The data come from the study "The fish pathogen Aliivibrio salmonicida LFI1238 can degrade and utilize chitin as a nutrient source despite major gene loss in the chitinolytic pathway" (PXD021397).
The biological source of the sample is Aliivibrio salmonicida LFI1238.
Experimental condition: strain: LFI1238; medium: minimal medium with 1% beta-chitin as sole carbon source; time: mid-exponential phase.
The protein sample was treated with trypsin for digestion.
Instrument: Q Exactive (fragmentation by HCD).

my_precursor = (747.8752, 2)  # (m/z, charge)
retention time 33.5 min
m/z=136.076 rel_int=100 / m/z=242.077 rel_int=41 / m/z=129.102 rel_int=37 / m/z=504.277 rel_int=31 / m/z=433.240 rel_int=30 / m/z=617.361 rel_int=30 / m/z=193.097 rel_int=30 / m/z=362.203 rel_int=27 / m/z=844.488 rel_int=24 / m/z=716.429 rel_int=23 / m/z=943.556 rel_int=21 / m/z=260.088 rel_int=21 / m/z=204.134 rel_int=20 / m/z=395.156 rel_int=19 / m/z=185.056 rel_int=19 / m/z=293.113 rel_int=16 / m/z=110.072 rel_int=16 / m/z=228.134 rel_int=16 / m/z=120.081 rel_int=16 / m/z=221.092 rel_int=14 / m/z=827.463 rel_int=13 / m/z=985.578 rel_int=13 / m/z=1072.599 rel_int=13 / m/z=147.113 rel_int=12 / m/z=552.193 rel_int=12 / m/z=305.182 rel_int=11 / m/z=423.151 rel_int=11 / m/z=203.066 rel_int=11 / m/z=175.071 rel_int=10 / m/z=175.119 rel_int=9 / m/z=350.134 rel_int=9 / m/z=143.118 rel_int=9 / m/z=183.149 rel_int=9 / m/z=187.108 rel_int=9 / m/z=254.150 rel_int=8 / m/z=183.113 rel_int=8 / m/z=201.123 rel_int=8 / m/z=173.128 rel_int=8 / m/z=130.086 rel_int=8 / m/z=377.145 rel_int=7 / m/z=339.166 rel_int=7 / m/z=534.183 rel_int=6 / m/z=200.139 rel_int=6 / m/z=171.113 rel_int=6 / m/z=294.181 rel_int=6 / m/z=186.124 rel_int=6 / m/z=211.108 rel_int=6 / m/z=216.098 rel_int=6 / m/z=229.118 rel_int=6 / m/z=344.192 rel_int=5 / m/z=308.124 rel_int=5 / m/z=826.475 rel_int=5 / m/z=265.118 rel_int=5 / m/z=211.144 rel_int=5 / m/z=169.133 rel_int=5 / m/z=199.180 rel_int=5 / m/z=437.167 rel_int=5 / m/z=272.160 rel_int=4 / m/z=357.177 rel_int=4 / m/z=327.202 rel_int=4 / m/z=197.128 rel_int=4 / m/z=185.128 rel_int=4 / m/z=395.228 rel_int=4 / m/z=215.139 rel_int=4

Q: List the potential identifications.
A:
- DSGYEVQVLAAGTGK 0.99

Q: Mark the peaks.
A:
m/z 147.113: y1
m/z 204.134: y2
m/z 305.182: y3
m/z 362.203: y4
m/z 433.240: y5
m/z 504.277: y6
m/z 617.361: y7
m/z 716.429: y8
m/z 844.488: y9
m/z 943.556: y10
m/z 1072.599: y11
m/z 203.066: b2
m/z 260.088: b3
m/z 423.151: b4
m/z 552.193: b5
m/z 129.102: y1-H2O
m/z 130.086: y1-NH3
m/z 186.124: y2-H2O
m/z 187.108: y2-NH3
m/z 344.192: y4-H2O
m/z 826.475: y9-H2O
m/z 827.463: y9-NH3
m/z 185.056: b2-H2O
m/z 242.077: b3-H2O
m/z 534.183: b5-H2O
m/z 175.071: a2
m/z 395.156: a4
m/z 185.128: internal-LA
m/z 193.097: internal-GY-CO
m/z 200.139: internal-VQ-CO
m/z 201.123: internal-EV-CO
m/z 211.108: internal-EV-H2O
m/z 216.098: internal-GTG
m/z 221.092: internal-GY
m/z 228.134: internal-VQ
m/z 229.118: internal-EV
m/z 265.118: internal-YE-CO
m/z 293.113: internal-YE
m/z 308.124: internal-SGY
m/z 327.202: internal-VQV
m/z 339.166: internal-EVQ-H2O
m/z 350.134: internal-GYE
m/z 357.177: internal-EVQ
m/z 437.167: internal-SGYE
m/z 136.076: Imm-Y

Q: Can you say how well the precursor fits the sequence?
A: The calculated value is m/z 747.8754, and the resulting error is -0.2 ppm.

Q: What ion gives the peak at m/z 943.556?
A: The identity of the m/z 943.556 peak is y10: the last 10 residues (VQVLAAGTGK), charge 1+.

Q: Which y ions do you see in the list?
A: y1, y2, y3, y4, y5, y6, y7, y8, y9, y10 and y11.